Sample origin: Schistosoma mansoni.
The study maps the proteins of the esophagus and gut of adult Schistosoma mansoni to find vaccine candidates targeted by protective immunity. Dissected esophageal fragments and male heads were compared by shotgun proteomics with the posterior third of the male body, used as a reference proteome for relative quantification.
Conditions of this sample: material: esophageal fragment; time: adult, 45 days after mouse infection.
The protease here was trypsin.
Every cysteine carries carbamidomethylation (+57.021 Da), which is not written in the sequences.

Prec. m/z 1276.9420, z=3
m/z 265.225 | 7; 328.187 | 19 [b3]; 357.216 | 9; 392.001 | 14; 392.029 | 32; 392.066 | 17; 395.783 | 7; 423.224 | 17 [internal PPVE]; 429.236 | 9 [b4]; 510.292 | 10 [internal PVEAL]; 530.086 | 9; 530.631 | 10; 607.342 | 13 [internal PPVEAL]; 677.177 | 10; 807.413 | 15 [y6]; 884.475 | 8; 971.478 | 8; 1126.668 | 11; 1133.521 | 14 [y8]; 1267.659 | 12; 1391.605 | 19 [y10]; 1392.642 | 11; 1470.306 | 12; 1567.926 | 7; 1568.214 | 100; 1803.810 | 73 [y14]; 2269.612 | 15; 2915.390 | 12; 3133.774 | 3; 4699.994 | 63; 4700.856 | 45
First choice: LDVTPPVEALSASAFGNNNQPLSDEEYYFNKNER
Probability: 60%